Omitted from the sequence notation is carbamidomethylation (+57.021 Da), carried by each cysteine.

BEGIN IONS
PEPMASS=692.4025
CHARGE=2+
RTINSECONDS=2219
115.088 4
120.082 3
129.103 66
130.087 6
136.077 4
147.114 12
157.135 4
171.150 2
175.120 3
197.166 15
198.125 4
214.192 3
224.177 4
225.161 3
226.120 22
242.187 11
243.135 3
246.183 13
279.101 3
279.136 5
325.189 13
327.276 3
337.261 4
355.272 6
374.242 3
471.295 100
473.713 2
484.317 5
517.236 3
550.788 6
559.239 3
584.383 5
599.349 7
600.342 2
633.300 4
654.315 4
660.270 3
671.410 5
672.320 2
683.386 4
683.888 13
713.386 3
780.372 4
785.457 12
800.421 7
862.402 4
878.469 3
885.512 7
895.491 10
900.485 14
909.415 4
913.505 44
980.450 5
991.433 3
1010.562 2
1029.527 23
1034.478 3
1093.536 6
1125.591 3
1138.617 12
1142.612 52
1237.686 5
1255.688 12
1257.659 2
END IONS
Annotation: y4 (471.30) | y1-H2O (129.10) | y10 (1142.61) | b8 (913.51) | y9 (1029.53) | internal PQ (226.12) | y8 (900.49) | y2 (246.18) | precursor-NH3++ (683.89) | internal PQV (325.19) | y7 (785.46) | y11 (1255.69) | y1 (147.11) | b10 (1138.62) | b2 (242.19) | b8-H2O (895.49) | b5 (599.35) | a8 (885.51) | b7 (800.42) | b3 (355.27) | y1-NH3 (130.09) | y6 (671.41) | b11 (1237.69) | y5 (584.38) | b4 (484.32) | b2-H2O (224.18) | internal PQ-CO (198.13) | b3-H2O (337.26) | a2 (214.19) | y3 (374.24) | b6 (713.39) | y10-NH3 (1125.59) | internal LE (243.14) | b2-NH3 (225.16) | a3 (327.28) | b9 (1010.56)
Ranking:
1. KILEDNSIPQVK (prob. 0.99)
Theoretical neutral mass: 1382.7769 Da; Backbone bonds with an ion: 11 of 11; Protein's organism: Homo sapiens; Measured neutral mass: 1382.790 Da; Stretches of unproven order: none

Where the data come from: Taxon: Homo sapiens. The spectra were recorded with HCD fragmentation.